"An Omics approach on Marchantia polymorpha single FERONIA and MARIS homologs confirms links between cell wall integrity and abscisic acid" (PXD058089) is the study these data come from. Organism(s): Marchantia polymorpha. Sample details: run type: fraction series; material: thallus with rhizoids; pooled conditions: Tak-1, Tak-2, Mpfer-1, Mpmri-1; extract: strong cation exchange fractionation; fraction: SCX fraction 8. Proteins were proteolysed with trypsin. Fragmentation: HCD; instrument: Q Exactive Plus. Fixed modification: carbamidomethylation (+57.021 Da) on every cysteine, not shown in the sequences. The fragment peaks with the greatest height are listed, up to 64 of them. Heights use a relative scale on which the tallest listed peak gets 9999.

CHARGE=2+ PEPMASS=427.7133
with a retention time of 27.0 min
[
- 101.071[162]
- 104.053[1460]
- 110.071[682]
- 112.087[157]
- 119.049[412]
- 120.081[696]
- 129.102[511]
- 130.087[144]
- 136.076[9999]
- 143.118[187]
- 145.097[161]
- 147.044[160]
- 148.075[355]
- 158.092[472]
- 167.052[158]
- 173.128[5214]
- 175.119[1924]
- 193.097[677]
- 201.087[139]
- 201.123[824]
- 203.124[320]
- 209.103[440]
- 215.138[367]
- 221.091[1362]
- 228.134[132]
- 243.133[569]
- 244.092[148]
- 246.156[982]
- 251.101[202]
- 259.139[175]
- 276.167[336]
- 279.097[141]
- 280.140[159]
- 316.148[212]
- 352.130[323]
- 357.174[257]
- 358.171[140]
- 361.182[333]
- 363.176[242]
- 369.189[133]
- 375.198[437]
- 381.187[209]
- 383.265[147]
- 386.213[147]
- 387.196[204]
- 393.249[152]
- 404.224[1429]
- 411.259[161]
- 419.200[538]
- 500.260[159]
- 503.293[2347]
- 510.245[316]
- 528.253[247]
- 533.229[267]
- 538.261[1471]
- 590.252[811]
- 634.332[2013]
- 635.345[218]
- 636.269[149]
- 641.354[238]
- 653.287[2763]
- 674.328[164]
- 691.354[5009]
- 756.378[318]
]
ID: YGMVQTR - confident, 99%
Monoisotopic mass: 853.4116 Da
Precursor mass error: +0.5 ppm
Bond coverage: 6 of 6
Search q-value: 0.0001
Fragment assignments: immonium Q = 101.071, immonium M = 104.053, immonium R-NH3 = 112.087, immonium Y = 136.076, y1-NH3 = 158.092, y1 = 175.119, a2 = 193.097, b2 = 221.091, int. VQ = 228.134, y2-NH3 = 259.139, y2 = 276.167, b3 = 352.130, y3-H2O = 386.213, y3-NH3 = 387.196, y3 = 404.224, parent-NH3^2 = 419.200, y4 = 503.293, y5 = 634.332, y6-NH3 = 674.328, y6 = 691.354